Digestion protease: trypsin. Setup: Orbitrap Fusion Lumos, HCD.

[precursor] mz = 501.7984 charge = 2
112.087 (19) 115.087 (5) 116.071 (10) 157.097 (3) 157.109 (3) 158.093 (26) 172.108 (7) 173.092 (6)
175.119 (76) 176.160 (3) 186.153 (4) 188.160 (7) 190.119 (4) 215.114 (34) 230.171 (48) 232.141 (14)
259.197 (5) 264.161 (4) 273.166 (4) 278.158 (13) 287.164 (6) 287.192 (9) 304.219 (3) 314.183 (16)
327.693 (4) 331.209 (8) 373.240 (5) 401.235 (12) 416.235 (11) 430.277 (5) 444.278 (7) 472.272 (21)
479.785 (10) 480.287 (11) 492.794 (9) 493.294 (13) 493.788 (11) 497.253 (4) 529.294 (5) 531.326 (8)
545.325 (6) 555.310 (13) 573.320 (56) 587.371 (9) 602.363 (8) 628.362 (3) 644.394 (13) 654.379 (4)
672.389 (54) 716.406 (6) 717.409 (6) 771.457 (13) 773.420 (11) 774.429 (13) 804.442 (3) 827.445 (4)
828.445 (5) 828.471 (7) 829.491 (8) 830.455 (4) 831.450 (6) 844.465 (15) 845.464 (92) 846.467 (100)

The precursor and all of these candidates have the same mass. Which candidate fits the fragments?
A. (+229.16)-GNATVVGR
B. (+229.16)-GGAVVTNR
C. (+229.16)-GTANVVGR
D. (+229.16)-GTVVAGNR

Result: A, (+229.16)-GNATVVGR. b and y ions matched to peaks: 14 for A, 4 for B, 10 for C and 4 for D.

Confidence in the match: 0.99
Marked peaks:
* 112.09 = imm. R-NH3
* 157.10 = int(VG)
* 157.11 = y1-H2O
* 158.09 = y1-NH3
* 173.09 = int(AT)
* 175.12 = y1
* 215.11 = y2-NH3
* 230.17 = tag ion
* 232.14 = y2
* 259.20 = a1
* 287.19 = b1
* 314.18 = y3-NH3
* 331.21 = y3
* 373.24 = a2
* 401.24 = b2
* 430.28 = y4
* 444.28 = a3
* 472.27 = b3
* 492.79 = precursor-H2O^2+
* 531.33 = y5
* 545.33 = a4
* 555.31 = b4-H2O
* 573.32 = b4
* 602.36 = y6
* 644.39 = a5
* 654.38 = b5-H2O
* 672.39 = b5
* 716.41 = y7
* 771.46 = b6
* 828.47 = b7